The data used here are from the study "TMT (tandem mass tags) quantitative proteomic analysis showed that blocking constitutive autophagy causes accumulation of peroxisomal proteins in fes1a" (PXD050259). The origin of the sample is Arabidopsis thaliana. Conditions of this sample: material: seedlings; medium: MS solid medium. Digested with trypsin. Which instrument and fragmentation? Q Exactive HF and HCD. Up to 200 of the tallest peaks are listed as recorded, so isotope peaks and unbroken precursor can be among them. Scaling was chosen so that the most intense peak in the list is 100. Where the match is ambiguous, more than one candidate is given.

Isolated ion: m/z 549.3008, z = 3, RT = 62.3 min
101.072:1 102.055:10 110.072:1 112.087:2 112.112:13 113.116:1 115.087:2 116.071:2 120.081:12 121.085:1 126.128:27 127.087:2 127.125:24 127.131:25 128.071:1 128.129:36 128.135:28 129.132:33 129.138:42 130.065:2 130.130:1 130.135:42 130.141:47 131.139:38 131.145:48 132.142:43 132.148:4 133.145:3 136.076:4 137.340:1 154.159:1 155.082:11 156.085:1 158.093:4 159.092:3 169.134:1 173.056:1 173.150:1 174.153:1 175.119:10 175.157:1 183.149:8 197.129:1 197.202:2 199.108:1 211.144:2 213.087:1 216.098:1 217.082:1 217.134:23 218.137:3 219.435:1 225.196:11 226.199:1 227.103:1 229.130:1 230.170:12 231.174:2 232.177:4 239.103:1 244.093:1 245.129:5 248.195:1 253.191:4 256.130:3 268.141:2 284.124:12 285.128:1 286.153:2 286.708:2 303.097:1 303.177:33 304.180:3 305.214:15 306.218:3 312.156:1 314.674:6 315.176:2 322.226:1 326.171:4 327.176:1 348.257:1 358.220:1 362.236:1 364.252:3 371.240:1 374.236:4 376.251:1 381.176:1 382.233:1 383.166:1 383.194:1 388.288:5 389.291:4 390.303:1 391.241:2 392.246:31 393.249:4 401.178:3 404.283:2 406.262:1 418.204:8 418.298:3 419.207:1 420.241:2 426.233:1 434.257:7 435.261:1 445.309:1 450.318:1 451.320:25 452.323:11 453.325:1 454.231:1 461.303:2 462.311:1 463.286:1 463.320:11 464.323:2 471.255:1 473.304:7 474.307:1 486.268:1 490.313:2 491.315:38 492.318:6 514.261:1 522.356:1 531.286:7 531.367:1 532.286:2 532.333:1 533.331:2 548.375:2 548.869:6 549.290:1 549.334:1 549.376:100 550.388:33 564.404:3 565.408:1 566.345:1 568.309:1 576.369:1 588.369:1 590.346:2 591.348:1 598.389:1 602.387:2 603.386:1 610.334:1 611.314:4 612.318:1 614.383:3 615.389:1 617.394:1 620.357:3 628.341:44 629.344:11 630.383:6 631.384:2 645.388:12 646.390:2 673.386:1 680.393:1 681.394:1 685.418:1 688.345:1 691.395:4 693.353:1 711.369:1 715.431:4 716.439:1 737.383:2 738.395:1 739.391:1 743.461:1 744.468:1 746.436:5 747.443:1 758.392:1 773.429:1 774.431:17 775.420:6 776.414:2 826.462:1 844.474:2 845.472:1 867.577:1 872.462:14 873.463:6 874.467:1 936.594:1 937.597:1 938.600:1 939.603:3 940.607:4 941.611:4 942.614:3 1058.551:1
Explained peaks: 175.12 y1, 303.18 y3, 418.20 y4, 531.29 y5, 628.34 y6, 314.67 y6^2+, 872.46 y8, 392.25 b1, 491.32 b2, 588.37 b3, 645.39 b4, 774.43 b5, 158.09 y1-NH3, 229.13 y2-NH3, 286.15 y3-NH3, 401.18 y4-NH3, 514.26 y5-NH3, 610.33 y6-H2O, 611.31 y6-NH3, 473.30 b2-H2O, 364.25 a1, 463.32 a2, 617.39 a4, 746.44 a5, 127.09 int(PG-CO), 155.08 int(PG), 169.13 int(VP-CO), 173.06 int(DG), 183.15 int(PL-CO), 197.13 int(VP), 199.11 int(EP-CO), 211.14 int(PL), 217.13 int(PF-CO), 227.10 int(EP), 244.09 int(DGA), 245.13 int(PF), 284.12 int(PGE), 326.17 int(PLD), 381.18 int(PGEP), 383.19 int(VPGE), 454.23 int(PLDGA), 102.06 E immonium, 112.09 R-NH3 immonium, 120.08 F immonium, 305.21 whole tag, 126.13 reporter, 127.13 reporter, 127.13 reporter, 128.13 reporter, 128.14 reporter, 129.13 reporter, 129.14 reporter, 130.13 reporter, 130.14 reporter, 130.14 reporter, 131.14 reporter, 131.15 reporter, 132.14 reporter, 132.15 reporter, 133.15 reporter, 121.09 F immonium isotope, 156.09 int(PG) isotope, 218.14 int(PF-CO) isotope, 285.13 int(PGE) isotope, 304.18 y3 isotope, 306.22 whole tag isotope, 315.18 y6^2+ isotope, 327.18 int(PLD) isotope, 393.25 b1 isotope, 419.21 y4 isotope, 464.32 a2 isotope, 474.31 b2-H2O isotope, 492.32 b2 isotope, 532.29 y5 isotope, 612.32 y6-NH3 isotope, 629.34 y6 isotope, 646.39 b4 isotope, 747.44 a5 isotope, 873.46 y8 isotope, 874.47 y8 2nd isotope
Best hit: (tmtpro)-SVPGEPFPLDGAR
Conf.: 99%
Close rivals: none
Molecular formula: C68[13C]7H117N17[15N]2O22
Mass error: +0.6 ppm
Cleavages seen: 10 of 12
Precursor neutral mass: 1644.881 Da
Order taken from the database: P6-F7, G11-A12